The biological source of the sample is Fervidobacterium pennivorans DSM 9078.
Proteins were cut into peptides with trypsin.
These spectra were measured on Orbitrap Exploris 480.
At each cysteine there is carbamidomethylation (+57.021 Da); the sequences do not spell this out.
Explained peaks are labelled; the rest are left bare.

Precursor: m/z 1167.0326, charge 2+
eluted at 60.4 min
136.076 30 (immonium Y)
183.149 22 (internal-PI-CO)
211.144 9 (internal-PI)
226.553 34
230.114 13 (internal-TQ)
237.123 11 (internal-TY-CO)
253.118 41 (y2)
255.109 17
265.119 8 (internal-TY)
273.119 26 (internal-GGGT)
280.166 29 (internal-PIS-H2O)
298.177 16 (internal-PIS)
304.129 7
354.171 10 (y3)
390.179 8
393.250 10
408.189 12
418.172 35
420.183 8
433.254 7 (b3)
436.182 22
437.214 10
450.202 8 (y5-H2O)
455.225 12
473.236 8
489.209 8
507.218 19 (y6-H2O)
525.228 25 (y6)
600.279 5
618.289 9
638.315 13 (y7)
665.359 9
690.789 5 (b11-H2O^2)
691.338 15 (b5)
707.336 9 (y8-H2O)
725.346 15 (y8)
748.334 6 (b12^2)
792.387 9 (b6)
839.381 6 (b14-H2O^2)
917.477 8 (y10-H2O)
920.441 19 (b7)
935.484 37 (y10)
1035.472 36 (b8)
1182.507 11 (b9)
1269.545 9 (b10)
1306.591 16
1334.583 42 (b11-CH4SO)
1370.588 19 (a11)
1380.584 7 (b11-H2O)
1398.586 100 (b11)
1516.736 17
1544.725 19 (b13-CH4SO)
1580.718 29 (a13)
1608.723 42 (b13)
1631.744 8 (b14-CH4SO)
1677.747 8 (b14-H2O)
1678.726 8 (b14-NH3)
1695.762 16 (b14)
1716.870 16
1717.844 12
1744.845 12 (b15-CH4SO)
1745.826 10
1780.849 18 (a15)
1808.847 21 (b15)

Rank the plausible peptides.
IYREETQDM[Oxidation]SEPISIGGGTYA
Conf.: 99%

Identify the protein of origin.
Dipeptidase, putative (Ferpe_1227, H9UCS2), residues 394 to 414.

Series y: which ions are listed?
y2, y3, y6, y7, y8 and y10.

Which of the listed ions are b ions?
b3, b5, b6, b7, b8, b9, b10, b11, b12, b13, b14 and b15.

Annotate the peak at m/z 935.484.
m/z 935.484 is due to y10, that is, the last 10 residues (PISIGGGTYA), charge 1+.